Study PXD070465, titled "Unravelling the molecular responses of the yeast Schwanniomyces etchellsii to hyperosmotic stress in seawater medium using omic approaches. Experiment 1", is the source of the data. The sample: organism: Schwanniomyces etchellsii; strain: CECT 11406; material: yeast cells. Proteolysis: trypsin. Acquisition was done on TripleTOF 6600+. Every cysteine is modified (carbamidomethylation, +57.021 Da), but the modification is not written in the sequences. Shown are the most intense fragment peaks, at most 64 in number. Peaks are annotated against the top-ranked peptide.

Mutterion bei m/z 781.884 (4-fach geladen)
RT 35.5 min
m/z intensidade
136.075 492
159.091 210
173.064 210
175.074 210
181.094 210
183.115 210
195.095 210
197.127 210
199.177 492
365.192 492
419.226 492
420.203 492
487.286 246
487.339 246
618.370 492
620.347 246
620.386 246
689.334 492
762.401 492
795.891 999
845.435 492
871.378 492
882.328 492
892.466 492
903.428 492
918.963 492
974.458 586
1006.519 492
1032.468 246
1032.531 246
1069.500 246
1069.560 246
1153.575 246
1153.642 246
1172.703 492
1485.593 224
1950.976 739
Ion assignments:
795.891: y14²⁺
845.435: y15²⁺
918.963: y16²⁺
1950.976: y17
1032.531: y18²⁺
419.226: b4
183.115: b2-H2O
Match: VTAFVPNDGCLNFVDENDEVLLAGFGRR, weak